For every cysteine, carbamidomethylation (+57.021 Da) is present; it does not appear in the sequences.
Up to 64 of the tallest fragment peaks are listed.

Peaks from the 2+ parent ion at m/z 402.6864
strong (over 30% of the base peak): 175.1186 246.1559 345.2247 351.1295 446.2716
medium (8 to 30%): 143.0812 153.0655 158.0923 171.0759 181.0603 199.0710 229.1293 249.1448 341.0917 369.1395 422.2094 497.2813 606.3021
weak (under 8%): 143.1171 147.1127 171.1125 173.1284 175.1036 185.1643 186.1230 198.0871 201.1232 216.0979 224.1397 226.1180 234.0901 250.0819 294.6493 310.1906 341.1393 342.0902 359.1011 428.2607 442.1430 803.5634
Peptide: [Gln->pyro-Glu]-QSCTVAR
ID confidence: secure, 99%
Mods: cyclisation to pyroglutamate on the N-terminus; Chemical formula: C31H53N11O12S; Calculated mass: 803.3596 Da; Mass error: -1.7 ppm; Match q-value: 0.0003; From protein: 55 kDa erythrocyte membrane protein (MPP1, Q00013); Measured neutral mass: 803.358 Da; Residues the ladder does not order: Q1-S2
Annotation:
143.1171	internal VA-CO
158.0923	y(1)-NH3
171.0759	a(2)
171.1125	internal VA
173.1284	internal TV-CO
175.1186	y(1)
181.0603	b(2)-H2O
199.0710	b(2)
201.1232	internal TV
229.1293	y(2)-NH3
246.1559	y(2)
294.6493	y(5)-H2O^2+
341.0917	b(3)-H2O
345.2247	y(3)
359.1011	b(3)
428.2607	y(4)-H2O
442.1430	b(4)-H2O
446.2716	y(4)
606.3021	y(5)

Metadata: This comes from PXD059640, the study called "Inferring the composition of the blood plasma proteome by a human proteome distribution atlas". Sample source (organism): Homo sapiens. Cells homogenized with silica beads in PBS; whole lysate separated by SDS-PAGE, lane cut into 10 slices, reduced, alkylated, in-gel trypsin digestion; label-free LC-MS/MS on Q Exactive Plus. The protease used was trypsin. Method used for fragmentation: HCD.